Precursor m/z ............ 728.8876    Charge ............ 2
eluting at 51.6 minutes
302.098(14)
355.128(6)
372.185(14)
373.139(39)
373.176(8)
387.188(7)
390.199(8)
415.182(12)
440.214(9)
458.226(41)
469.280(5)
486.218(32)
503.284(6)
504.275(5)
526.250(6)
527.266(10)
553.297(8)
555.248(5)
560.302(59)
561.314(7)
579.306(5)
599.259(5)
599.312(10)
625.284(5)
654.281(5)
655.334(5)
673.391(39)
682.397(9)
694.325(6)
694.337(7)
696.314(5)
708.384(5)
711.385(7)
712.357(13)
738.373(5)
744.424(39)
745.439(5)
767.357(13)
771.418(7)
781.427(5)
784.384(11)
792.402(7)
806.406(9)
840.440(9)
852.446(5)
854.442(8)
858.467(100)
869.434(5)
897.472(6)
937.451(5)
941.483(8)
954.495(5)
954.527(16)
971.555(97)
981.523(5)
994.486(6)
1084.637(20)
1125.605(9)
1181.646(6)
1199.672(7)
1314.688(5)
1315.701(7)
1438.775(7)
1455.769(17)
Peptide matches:
#1 AADDILNALGIQDK, confident
Modified residues: none
Calculated mass: 1455.7569 Da
Precursor mass error: +2.6 ppm
Explained intensity: 71%
Cleavages seen: 10 of 13
Order not shown by the fragments: Q12-K14
Peak assignments: 302.098: internal ADD, 355.128: b4-H2O, 372.185: y3-H2O, 373.139: b4, 373.176: y3-NH3, 390.199: y3, 415.182: internal ADDI, 458.226: a5, 486.218: b5, 503.284: y4, 560.302: y5, 599.312: b6, 673.391: y6, 696.314: b7-NH3, 744.424: y7, 767.357: b8-NH3, 784.384: b8, 858.467: y8, 897.472: b9, 937.451: b10-NH3, 954.495: b10, 954.527: y9-NH3, 971.555: y9, 1084.637: y10, 1181.646: y11-H2O, 1199.672: y11, 1314.688: y12, 1315.701: y12 iso1

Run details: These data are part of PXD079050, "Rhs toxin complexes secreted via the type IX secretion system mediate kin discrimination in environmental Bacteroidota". Sample: Chryseobacterium nematophagum. Sample conditions: material: culture supernatant (secreted proteins); time: overnight culture; extract: TCA precipitation. Digestion was done with trypsin. Spectra were acquired on timsTOF HT.